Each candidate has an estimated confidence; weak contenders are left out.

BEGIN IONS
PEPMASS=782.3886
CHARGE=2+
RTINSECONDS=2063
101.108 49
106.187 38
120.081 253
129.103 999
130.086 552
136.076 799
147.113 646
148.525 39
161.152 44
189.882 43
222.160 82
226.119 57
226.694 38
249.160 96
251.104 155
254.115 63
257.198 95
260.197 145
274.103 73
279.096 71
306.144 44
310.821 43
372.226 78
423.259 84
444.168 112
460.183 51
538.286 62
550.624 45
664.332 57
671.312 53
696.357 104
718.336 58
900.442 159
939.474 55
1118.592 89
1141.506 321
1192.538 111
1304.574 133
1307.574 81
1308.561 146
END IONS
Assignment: KKDYEGFTGDYIK 99%
Formula: C72H106N16O23 | Calculated monoisotopic mass: 1562.7617 Da | Cleavages seen: 9 of 12 | Observed mass: 1562.763 Da | Order not fixed by the main ion series: Y4-E5, G6-F7, T8-G9
Annotation:
147.113,y(1)
260.197,y(2)
423.259,y(3)
538.286,y(4)
696.357,y(6)
900.442,y(8)
1192.538,y(10)
1307.574,y(11)
718.336,y(12)++
257.198,b(2)
372.226,b(3)
664.332,b(5)
1141.506,b(10)
1304.574,b(11)
129.103,y(1)-H2O
130.086,y(1)-NH3
101.108,a(1)
251.104,DY-CO internal
274.103,TGD internal
279.096,DY internal
306.144,GFT internal
120.081,F immonium
136.076,Y immonium

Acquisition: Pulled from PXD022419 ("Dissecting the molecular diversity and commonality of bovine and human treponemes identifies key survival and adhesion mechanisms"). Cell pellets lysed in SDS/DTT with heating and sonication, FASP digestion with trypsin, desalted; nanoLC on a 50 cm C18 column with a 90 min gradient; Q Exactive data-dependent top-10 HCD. Sample conditions: material: cell pellet. Digestion of the proteins employed trypsin. These spectra were measured on Q Exactive.